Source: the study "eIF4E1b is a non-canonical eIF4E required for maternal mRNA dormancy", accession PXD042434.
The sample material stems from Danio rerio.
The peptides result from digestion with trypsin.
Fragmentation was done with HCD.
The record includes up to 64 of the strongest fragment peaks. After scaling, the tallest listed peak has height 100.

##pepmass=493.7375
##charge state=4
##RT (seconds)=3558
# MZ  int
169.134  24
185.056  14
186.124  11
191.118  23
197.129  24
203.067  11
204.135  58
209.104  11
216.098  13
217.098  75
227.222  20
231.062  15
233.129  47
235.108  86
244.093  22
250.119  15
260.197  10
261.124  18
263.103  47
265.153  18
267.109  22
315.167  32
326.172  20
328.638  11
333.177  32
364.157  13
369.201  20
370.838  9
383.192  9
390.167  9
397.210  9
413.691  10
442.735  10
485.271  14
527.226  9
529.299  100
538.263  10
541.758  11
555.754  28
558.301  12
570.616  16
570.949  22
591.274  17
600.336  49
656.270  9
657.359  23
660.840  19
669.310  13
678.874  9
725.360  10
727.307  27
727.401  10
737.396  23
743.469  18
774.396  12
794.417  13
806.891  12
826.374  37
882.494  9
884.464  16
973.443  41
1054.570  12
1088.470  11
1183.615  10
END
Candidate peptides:
- FDPYEHEAVFHAPVEGK | 0.99
PTMs: none | Formula: C92H126N22O27 | Precursor error: +2.3 ppm | Backbone bonds with an ion: 12 of 16 | From protein: GrpE protein homolog (grpel1, Q32PS5) | Precursor neutral mass: 1970.921 Da
Labelled peaks:
- internal PV-28, 169.13
- y2-18, 186.12
- internal PV, 197.13
- y2, 204.14
- internal HA, 209.10
- internal PY-28, 233.13
- a2, 235.11
- internal PY, 261.12
- b2, 263.10
- y5(2+), 265.15
- internal EH, 267.11
- y3-18, 315.17
- internal PVE, 326.17
- y3, 333.18
- y7(2+), 369.20
- internal PVEG, 383.19
- internal PYE, 390.17
- internal APVE, 397.21
- y8(2+), 442.74
- internal PYEH, 527.23
- y5, 529.30
- y14(3+), 538.26
- y15(3+), 570.62
- y15(3+) iso1, 570.95
- y6, 600.34
- internal PYEHE, 656.27
- y12(2+), 660.84
- y13(2+), 725.36
- internal PYEHEA, 727.31
- y7, 737.40
- y14(2+), 806.89
- y8, 884.46
- y10, 1054.57
- b9, 1088.47
- y11, 1183.62